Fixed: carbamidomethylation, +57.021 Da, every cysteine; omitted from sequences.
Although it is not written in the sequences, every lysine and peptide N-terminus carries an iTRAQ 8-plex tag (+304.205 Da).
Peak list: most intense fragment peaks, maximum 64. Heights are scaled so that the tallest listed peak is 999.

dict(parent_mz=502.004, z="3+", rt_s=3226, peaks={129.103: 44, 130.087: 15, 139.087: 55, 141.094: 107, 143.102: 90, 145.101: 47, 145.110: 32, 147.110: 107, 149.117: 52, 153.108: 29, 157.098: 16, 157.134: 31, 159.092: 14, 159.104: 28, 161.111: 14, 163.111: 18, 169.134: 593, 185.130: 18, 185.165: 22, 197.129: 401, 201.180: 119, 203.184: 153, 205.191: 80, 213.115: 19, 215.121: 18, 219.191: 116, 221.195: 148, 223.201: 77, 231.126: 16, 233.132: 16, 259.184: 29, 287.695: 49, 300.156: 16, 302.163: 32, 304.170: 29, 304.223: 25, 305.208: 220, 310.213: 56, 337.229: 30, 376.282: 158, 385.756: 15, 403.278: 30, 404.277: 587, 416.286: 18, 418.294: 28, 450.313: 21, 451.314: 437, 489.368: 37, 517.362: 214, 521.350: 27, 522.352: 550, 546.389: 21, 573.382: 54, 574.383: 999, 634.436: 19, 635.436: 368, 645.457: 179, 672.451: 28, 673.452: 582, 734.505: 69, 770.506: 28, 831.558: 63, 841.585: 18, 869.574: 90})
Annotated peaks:
GV-CO internal: 129.103
GV internal: 157.098
VP-CO internal: 169.134
VP internal: 197.129
PVI internal: 310.213
a1: 376.282
b1: 404.277
y5++: 416.286
y1: 451.314
a2: 489.368
b2: 517.362
y2: 522.352
a3: 546.389
b3: 574.383
y3: 635.436
a4: 645.457
b4: 673.452
y4: 734.505
b5: 770.506
y5: 831.558
b6: 869.574
Best hit: VLGVPVIAK [99%]
Matched intensity: 72%
Bonds covered: 8 of 8
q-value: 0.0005
Measured neutral mass: 1502.990 Da

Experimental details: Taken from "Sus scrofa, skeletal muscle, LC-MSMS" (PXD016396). The sample originates from Sus scrofa domesticus. Experimental condition: run type: fraction series; strain: Duroc x Landrace x Large White crossbred; material: longissimus dorsi skeletal muscle; multiplexed diets: control (1.31% lysine), lysine deficiency (0.83% lysine), lysine rescue, pooled reference; fraction: 10. For digestion, trypsin was used. Setup: Orbitrap Fusion, HCD.